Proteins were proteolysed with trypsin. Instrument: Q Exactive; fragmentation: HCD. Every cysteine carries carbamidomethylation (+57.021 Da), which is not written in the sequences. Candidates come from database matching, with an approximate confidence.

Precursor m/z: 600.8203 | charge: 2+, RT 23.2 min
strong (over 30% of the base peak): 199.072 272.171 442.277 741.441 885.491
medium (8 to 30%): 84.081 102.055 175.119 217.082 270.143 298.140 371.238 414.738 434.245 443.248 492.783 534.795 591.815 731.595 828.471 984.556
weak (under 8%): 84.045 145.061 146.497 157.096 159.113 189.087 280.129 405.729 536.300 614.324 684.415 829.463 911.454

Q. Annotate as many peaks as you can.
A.
* 272.17 = y(2)
* 885.49 = y(8)
* 741.44 = y(6)
* 199.07 = b(2)-H2O
* 442.28 = y(4)
* 298.14 = b(3)-H2O
* 828.47 = y(7)
* 492.78 = y(9)++
* 443.25 = y(8)++
* 591.82 = precursor-H2O++
* 371.24 = y(3)
* 217.08 = b(2)
* 414.74 = y(7)++
* 984.56 = y(9)
* 434.25 = y(8)-H2O++
* 175.12 = y(1)
* 102.06 = a(1)
* 684.42 = y(5)
* 84.05 = imm. E-H2O
* 405.73 = y(7)-H2O++
* 536.30 = y(10)++
* 911.45 = b(9)-H2O
* 157.10 = int. VG
* 189.09 = a(2)
* 145.06 = int. GS

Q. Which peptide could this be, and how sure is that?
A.
1) ESVGSGK[+114.0429]AVPR, 99%

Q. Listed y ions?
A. y1, y2, y3, y4, y5, y6, y7, y8, y9 and y10.

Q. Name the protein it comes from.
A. Aldo-keto reductase family 1 member A1 (Akr1a1, Q9JII6), residues 62 to 72; it is shared, with other genes numbering 1.